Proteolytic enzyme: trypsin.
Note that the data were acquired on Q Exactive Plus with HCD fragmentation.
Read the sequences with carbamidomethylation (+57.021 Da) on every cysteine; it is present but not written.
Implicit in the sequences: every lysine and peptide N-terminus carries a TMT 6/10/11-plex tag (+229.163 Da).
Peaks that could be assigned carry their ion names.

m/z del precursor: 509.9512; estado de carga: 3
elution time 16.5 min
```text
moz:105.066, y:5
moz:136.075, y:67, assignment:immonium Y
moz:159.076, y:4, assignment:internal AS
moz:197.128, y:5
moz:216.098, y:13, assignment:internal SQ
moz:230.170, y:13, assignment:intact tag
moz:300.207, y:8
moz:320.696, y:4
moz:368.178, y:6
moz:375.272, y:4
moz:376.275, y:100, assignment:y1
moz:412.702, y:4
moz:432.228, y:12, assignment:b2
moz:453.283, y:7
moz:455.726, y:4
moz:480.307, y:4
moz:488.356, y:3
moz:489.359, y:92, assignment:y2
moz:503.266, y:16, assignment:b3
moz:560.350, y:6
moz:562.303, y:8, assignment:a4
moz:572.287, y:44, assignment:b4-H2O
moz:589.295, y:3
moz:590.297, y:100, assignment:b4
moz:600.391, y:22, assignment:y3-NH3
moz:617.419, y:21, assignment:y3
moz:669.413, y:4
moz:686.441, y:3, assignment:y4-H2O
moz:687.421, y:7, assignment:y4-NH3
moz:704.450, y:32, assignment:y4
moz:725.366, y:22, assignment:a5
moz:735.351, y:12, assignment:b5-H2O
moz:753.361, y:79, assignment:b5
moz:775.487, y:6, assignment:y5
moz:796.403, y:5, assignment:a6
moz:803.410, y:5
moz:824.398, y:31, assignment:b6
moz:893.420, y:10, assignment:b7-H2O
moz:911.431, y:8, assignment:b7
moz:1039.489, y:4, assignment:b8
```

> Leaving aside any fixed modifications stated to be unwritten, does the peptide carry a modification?
Nope.

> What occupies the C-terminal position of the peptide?
Lysine, symbol K.

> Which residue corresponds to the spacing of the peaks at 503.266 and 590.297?
A gap of 87.031 fits serine (S), residue mass 87.032.

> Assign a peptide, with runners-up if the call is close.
{"SDASYASQLK": "99%"}

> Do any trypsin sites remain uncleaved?
Count: 0.

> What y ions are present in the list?
y1, y2, y3, y4 and y5.